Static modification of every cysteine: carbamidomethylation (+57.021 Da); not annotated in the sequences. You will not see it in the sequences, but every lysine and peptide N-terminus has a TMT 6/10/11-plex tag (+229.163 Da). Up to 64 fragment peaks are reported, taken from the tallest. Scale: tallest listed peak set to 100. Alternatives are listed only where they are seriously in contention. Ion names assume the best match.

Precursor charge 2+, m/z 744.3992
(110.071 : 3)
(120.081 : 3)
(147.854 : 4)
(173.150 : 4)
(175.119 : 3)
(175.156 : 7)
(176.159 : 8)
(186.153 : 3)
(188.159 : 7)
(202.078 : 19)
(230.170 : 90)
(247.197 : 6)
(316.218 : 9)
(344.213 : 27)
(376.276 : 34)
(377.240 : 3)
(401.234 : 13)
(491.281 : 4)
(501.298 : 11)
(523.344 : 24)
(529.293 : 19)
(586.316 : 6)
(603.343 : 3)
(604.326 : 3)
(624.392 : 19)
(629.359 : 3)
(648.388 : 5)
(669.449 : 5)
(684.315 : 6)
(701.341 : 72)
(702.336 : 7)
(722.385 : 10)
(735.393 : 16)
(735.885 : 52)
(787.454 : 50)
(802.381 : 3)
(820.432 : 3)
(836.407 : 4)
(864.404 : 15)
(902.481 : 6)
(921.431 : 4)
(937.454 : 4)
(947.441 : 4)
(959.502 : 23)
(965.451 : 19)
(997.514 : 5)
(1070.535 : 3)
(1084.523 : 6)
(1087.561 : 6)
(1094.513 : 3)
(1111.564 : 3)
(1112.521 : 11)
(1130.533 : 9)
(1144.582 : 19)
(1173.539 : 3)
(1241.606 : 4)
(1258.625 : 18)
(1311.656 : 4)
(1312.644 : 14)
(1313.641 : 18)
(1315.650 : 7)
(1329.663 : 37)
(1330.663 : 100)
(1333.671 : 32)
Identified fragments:
376.28: y1 +K
523.34: y2 +F
624.39: y3 +T
787.45: y4 +Y
902.48: y5 +D
959.50: y6 +G
1087.56: y7 +Q
1144.58: y8 +G
344.21: b1 +N
401.23: b2 +G
529.29: b3 +Q
586.32: b4 +G
701.34: b5 +D
864.40: b6 +Y
965.45: b7 +T
1112.52: b8 +F
1070.54: y7-NH3
684.32: b5-NH3
947.44: b7-H2O
1094.51: b8-H2O
316.22: a1
501.30: a3
836.41: a6
937.45: a7
1084.52: a8
735.39: parent-H2O 2+
735.89: parent-NH3 2+
120.08: imm. F
230.17: tag ion
Putative IDs:
1. NGQGDYTFK [0.99]
Modifications: only the fixed ones; Formula: C61[13C]8H104N14[15N]2O20; Theoretical neutral mass: 1486.7822 Da; Explained intensity: 61%; Backbone bonds with an ion: 8 of 8; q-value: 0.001; Protein match: UDP-N-acetylglucosamine 1-carboxyvinyltransferase (murA, A0A411DK22); Position in protein: 68-76; Order not shown by the fragments: none

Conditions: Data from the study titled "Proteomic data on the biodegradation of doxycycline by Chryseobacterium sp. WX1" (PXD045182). Sample from Chryseobacterium sp. P567. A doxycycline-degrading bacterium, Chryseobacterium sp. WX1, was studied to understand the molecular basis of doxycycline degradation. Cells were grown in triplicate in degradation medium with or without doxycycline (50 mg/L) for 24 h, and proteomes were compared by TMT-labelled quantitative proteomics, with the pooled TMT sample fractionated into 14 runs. The sample: strain: WX1; material: cells; time: 24 h; medium: doxycycline degradation medium. The sample was digested using trypsin. MS/MS on Orbitrap Exploris 480, fragmentation by HCD.